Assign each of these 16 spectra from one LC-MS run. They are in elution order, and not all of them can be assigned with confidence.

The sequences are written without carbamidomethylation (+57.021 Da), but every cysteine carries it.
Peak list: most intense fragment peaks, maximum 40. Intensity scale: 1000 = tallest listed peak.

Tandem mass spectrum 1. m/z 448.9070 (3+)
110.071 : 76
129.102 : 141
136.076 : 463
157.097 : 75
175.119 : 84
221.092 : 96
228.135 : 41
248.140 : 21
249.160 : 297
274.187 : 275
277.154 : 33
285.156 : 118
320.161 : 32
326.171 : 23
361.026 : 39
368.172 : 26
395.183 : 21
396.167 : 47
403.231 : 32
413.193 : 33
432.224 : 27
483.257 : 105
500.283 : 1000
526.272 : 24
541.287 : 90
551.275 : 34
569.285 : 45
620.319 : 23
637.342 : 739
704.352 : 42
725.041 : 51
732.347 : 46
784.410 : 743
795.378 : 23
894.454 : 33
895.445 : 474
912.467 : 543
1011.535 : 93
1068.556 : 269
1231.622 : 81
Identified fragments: 500.28 y4; 784.41 y6; 637.34 y5; 912.47 y7; 895.45 y7-NH3; 136.08 imm Y; 249.16 a2; 274.19 y2; 1068.56 y9; 129.10 internal-GV-CO; 285.16 internal-GVQ; 483.26 y4-NH3; 221.09 internal-YG; 1011.54 y8; 175.12 y1; 1231.62 y10; 110.07 imm H; 157.10 internal-GV; 228.14 internal-VQ; 894.45 y7-H2O; 413.19 internal-QFH; 277.15 b2; 403.23 y3; 320.16 internal-YGV; 432.22 internal-GVQF; 526.27 y9-NH3 2+; 620.32 y5-NH3; 326.17 internal-PEV
Putative IDs: {"IYGVQFHPEVR": 0.99}
Observed mass: 1343.699 Da; Order taken from the database: none

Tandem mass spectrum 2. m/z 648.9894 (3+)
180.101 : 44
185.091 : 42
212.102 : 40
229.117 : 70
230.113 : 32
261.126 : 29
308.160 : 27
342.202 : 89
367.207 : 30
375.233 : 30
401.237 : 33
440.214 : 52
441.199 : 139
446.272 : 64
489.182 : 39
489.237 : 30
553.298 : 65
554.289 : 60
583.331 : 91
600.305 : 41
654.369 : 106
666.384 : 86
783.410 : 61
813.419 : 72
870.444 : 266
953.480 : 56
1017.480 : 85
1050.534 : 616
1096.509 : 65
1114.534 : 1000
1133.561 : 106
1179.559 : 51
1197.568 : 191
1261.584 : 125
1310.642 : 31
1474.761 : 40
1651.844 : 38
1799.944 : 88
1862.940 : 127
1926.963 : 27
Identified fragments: 1114.53 y10; 1050.53 y10-CH4SO; 870.44 y8; 1197.57 y11-CH4SO; 441.20 b4-NH3; 654.37 y6; 583.33 y5; 342.20 internal-IDL; 666.38 b6-H2O; 1017.48 y9; 813.42 b7-H2O; 229.12 internal-ID; 1096.51 y10-H2O; 553.30 b5-H2O; 446.27 y4; 783.41 y7; 554.29 b5-NH3; 953.48 y9-CH4SO; 440.21 b4-H2O; 212.10 b2-H2O; 1651.84 y15-CH4SO; 230.11 b2; 375.23 y3; 489.24 internal-DLLM[+15.9949]; 261.13 internal-LM[+15.9949]
Putative IDs: {"QTIDLLM[+15.9949]PM[+15.9949]SEAHASLR": 0.99}
Observed mass: 1943.946 Da; Order taken from the database: Q1-T2, I3-M7, S15-R17

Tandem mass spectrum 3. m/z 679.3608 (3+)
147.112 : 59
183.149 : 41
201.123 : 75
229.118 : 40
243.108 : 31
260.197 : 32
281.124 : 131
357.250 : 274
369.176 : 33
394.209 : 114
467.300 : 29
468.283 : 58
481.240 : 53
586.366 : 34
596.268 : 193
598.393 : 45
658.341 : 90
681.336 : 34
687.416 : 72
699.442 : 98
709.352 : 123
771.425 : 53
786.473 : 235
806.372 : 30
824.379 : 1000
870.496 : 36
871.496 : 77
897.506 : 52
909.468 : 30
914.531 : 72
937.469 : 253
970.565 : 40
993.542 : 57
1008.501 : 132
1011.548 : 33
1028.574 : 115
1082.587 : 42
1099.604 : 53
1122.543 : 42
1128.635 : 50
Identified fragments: 824.38 b7; 357.25 y3; 937.47 b8; 786.47 y7; 596.27 b5; 1008.50 b9; 281.12 b2; 709.35 b6; 1028.57 y9; 394.21 b3; 699.44 y6; 201.12 internal-LS; 914.53 y8; 147.11 y1; 468.28 y4-NH3; 481.24 b4; 1099.60 y10; 897.51 y8-NH3; 598.39 y5; 1122.54 b10; 1082.59 y10-NH3; 229.12 internal-DL; 1011.55 y9-NH3; 260.20 y2; 243.11 internal-NQ; 909.47 a8; 806.37 b7-H2O; 467.30 y4-H2O
Putative IDs: {"[+42.0106]-THLSDLDIANQSTLQPIK": 0.99}
Observed mass: 2035.061 Da; Order taken from the database: T1-H2, L14-Q15

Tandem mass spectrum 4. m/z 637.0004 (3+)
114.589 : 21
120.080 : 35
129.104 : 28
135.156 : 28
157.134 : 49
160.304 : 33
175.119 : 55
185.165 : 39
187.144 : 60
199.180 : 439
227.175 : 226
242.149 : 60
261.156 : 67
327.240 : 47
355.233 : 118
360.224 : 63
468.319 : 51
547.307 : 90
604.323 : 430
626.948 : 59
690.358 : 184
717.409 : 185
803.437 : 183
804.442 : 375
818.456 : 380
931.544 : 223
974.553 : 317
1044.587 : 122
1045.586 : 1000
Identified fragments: 604.32 y5; 818.46 y7; 931.54 y8; 717.41 y6; 547.31 y4; 175.12 y1; 157.13 a2
Putative IDs: {"LASSGNYDAVITLGCVIR": 0.90}
Observed mass: 1907.979 Da; Order taken from the database: L1-V10, C15-I17

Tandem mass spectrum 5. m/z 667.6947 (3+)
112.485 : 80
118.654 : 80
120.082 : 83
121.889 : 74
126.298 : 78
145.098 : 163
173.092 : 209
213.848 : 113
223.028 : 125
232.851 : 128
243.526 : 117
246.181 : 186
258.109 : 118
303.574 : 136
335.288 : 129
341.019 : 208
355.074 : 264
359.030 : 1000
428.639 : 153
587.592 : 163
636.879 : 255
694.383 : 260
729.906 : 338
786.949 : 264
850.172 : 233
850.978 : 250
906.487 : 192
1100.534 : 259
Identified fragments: 729.91 y13 2+; 694.38 y12 2+; 636.88 y11 2+; 850.98 y15 2+; 173.09 b2; 906.49 y16-NH3 2+; 246.18 y2; 145.10 a2; 120.08 imm F
Putative IDs: {"TAQELADFLGRPVDEIVK": 0.90}
Observed mass: 2000.062 Da; Order taken from the database: T1-A2, E4-L5, F8-I16, V17-K18

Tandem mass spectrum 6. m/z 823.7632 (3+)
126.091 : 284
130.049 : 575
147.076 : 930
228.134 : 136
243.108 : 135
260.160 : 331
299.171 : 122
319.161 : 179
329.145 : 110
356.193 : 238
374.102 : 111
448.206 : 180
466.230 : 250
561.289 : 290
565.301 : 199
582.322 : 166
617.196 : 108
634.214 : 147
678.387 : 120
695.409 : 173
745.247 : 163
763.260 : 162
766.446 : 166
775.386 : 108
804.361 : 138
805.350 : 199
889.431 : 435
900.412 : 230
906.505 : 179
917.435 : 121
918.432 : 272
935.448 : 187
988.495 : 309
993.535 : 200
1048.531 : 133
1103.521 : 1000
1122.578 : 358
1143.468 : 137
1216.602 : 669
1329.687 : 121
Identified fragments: 1103.52 y10; 1216.60 y11; 889.43 y8; 1122.58 y22 2+; 988.50 y9; 561.29 y5; 466.23 b5-NH3; 993.54 b11-H2O; 565.30 b6-NH3; 448.21 y4; 319.16 y3; 906.51 b10-H2O; 695.41 b7; 582.32 b6; 766.45 b8; 1329.69 y12; 678.39 b7-NH3; 329.15 internal-DVN; 775.39 y7
Putative IDs: {"QPSVAVIATGSELLDVNDVLEDGK": 0.99}
Observed mass: 2468.268 Da; Order taken from the database: Q1-P2, S3-V6, T9-E12, D18-V19, D22-K24

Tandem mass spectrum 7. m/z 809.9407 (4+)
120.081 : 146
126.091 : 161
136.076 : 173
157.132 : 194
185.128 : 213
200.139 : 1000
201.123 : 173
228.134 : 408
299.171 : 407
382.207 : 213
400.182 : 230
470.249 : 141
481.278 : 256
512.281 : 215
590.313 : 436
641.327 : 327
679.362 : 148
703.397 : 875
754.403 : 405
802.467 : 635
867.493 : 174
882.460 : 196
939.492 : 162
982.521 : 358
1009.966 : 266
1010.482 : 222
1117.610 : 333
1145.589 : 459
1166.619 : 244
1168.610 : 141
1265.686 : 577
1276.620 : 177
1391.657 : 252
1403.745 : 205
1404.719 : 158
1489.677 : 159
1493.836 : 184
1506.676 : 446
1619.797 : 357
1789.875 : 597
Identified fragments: 200.14 a2; 703.40 y7; 802.47 y8; 590.31 y6; 228.13 b2; 299.17 internal-QGL; 1117.61 y11; 481.28 b5; 1166.62 b12; 382.21 b4; 1403.75 y14; 201.12 y2-NH3
Putative IDs: {"NIPGVQVTTAQGLNVLDITNADSLVITEAAAK": 0.90}
Observed mass: 3235.734 Da; Order taken from the database: N1-I2, P3-G4, Q6-G12, L13-I18, T19-A21, D22-L24, T27-K32

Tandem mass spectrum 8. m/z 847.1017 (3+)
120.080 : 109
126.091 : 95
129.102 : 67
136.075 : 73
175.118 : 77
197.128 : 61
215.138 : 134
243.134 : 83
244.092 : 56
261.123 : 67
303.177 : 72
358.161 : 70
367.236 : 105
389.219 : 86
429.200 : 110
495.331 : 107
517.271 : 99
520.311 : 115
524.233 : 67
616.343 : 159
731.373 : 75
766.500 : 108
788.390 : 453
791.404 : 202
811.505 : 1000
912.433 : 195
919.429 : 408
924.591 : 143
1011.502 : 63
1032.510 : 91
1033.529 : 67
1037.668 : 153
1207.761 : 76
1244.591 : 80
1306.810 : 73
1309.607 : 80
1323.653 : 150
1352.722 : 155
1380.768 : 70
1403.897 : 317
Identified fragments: 791.40 y6; 120.08 imm F; 517.27 y8 2+; 389.22 b3; 175.12 y1; 136.08 imm Y; 303.18 y2; 261.12 b2; 1033.53 y8
Putative IDs: {"[+42.0106]-AFKLPNLPYAYDALEPYIDQR": 0.90}
Observed mass: 2538.283 Da; Order taken from the database: A1-F2, L4-A13, L14-E15, P16-D19

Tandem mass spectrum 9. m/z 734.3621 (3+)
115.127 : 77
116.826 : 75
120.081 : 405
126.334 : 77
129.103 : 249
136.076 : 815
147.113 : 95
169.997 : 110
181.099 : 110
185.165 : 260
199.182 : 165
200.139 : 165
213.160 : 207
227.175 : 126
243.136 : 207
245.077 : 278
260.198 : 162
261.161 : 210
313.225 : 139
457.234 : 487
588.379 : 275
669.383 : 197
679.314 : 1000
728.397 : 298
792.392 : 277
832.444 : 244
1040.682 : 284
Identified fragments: 679.31 y6; 136.08 imm Y; 457.23 b4; 728.40 y7-CH4SO; 245.08 internal-DE; 792.39 y7; 185.17 a2; 129.10 y1-H2O; 832.44 b7; 213.16 b2; 243.14 internal-EI; 669.38 b6; 147.11 y1
Putative IDs: {"IVDEIVYYVDEAIAQM[+15.9949]ADK": 0.90}
Observed mass: 2200.064 Da; Order taken from the database: I1-V2, D3-E4, I5-V6, Y8-A12, A14-D18

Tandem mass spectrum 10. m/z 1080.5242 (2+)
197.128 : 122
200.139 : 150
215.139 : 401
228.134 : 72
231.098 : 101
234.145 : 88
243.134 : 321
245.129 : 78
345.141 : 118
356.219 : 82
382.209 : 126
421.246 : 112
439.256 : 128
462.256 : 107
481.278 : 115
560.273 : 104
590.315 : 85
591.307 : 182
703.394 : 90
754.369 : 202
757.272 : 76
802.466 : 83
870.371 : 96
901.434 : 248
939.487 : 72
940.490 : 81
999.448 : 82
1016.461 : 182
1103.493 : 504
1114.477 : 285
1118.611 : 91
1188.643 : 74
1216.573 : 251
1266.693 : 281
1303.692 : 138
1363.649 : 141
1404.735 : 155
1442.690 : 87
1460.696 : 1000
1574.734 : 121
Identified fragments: 1460.70 y12; 1103.49 y9; 215.14 a2; 243.13 b2; 1216.57 y10; 901.43 y7; 754.37 y6; 1016.46 y8; 591.31 y5; 1363.65 y11; 439.26 b4-H2O; 1574.73 y13; 345.14 internal-TEN; 462.26 y4; 560.27 internal-PFLSD; 231.10 internal-TE; 234.15 y2; 1442.69 y12-H2O; 356.22 b3; 999.45 y8-NH3; 245.13 internal-PF
Putative IDs: {"EIITENPFLSDFYEDISK": 0.99}
Observed mass: 2159.034 Da; Order taken from the database: E1-I2, T4-E5, D15-I16, S17-K18
Probable co-eluting peptide: NIPGVQVTTAQGLNVLDITNADSLVITEAAAK, charge 3, m/z 1079.59; its peaks: 228.13 b2; 382.21 b4; 481.28 b5; 590.32 y6; 802.47 y8; 1188.64 y12

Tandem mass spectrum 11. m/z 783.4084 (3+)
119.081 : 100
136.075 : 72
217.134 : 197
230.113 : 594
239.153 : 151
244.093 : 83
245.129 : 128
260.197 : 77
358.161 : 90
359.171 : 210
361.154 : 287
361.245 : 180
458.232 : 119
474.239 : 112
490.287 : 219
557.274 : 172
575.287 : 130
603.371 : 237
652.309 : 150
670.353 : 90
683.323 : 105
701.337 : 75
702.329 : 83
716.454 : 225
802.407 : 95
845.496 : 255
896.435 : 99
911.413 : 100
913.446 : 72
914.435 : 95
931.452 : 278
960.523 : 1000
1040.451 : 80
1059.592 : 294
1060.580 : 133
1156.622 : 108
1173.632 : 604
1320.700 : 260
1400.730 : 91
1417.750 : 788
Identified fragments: 960.52 y8; 1417.75 y12; 1173.63 y10; 230.11 b2; 1059.59 y9; 361.15 b3; 931.45 b8; 1320.70 y11; 845.50 y7; 603.37 y5; 716.45 y6; 490.29 y4; 359.17 internal-PFN; 217.13 internal-PF-CO; 361.25 y3; 557.27 b5-H2O; 575.29 b5; 245.13 internal-PF; 474.24 b4; 914.44 b8-NH3; 802.41 b7; 1400.73 y12-NH3; 670.35 b6-H2O; 358.16 internal-DEL; 244.09 internal-NE; 260.20 y2; 913.45 b8-H2O
Putative IDs: {"TQMITLNEPFNVDELLETIK": 0.99}
Observed mass: 2347.203 Da; Order taken from the database: T1-Q2, L6-N7, I19-K20

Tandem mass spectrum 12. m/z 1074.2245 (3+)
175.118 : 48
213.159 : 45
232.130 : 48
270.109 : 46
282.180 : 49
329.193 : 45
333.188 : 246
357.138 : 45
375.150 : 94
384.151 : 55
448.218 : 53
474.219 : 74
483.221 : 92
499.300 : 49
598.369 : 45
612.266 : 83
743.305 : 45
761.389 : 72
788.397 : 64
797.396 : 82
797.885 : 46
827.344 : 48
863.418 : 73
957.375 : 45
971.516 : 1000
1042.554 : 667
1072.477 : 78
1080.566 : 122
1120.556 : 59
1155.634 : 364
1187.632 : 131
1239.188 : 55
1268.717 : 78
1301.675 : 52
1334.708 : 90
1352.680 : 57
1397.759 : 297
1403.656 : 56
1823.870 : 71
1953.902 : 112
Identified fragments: 1187.63 y12; 1334.71 y13; 499.30 y5; 175.12 y1; 598.37 y6; 329.19 y3; 213.16 b2
Putative IDs: {"VLMIFGPEGGLSENEISLFSNTSTVVGLGPR": 0.60, "other": 0.40}
Observed mass: 3219.652 Da

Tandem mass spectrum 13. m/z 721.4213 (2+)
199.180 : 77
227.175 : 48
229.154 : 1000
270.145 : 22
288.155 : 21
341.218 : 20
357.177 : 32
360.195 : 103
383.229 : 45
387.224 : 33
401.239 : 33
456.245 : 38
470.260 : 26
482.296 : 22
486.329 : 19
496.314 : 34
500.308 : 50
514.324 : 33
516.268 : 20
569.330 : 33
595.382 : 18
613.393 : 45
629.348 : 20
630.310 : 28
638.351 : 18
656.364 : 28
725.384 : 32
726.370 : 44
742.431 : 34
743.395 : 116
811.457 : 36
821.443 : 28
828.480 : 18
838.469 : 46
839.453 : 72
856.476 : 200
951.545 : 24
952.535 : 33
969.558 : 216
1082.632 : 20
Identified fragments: none made
Putative IDs: unidentified
Observed mass: 1440.828 Da

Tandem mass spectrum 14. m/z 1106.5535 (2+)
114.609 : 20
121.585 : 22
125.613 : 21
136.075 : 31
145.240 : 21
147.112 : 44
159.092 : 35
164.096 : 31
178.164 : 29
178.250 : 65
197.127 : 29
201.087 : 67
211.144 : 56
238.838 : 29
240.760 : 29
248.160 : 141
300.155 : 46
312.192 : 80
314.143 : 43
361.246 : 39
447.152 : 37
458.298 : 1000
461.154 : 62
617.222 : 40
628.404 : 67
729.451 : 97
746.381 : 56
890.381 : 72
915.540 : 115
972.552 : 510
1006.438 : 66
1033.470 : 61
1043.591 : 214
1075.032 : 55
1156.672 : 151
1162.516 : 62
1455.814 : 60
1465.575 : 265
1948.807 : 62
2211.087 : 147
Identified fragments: 458.30 y4; 248.16 y2; 312.19 internal-PLT; 461.15 internal-EDSE; 300.16 internal-VAE; 147.11 y1; 361.25 y3
Putative IDs: {"VEDSEKPNGDVAEGDVIPLTK": 0.25, "other": 0.75}
Observed mass: 2211.092 Da

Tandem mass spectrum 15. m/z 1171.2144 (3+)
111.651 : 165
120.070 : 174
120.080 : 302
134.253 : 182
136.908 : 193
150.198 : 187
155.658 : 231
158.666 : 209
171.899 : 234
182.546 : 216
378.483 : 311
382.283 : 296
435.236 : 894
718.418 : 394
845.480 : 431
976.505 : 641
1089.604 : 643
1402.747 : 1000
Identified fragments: 1402.75 y12; 435.24 y3; 1089.60 y9; 976.51 y8; 718.42 y6; 120.08 imm F
Putative IDs: {"FEQPEDSWNALEEM[+15.9949]TTNAEAILEELGLPYR": 0.60, "other": 0.40}
Observed mass: 3510.621 Da

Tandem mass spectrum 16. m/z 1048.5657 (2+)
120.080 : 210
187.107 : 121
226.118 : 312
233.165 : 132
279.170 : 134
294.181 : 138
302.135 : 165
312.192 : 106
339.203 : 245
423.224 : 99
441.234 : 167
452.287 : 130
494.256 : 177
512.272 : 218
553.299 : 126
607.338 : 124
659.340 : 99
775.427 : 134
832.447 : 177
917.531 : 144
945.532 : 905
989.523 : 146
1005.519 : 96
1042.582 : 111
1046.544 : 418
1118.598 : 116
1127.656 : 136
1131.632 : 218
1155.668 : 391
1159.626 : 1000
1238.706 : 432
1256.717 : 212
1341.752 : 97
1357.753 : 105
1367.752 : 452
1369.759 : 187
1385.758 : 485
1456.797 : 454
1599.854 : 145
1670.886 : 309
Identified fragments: none made
Putative IDs: unknown
Observed mass: 2095.117 Da

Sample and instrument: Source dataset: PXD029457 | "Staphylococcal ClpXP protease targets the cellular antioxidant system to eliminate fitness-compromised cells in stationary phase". Source organism: Staphylococcus aureus. The study asks how Staphylococcus aureus maintains population fitness in stationary phase after growth with excess glucose, proposing that acetate-induced protein damage triggers ClpXP-dependent cell death by degrading antioxidant capacity. Proteomes of a clpP mutant and wild type were compared in stationary phase, with three biological replicates per group. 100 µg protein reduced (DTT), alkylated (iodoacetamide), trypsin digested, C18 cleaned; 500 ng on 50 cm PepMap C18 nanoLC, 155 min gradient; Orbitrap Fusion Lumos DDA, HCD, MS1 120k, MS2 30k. Digestion protease: trypsin. Mass spectrometer: Orbitrap Fusion Lumos.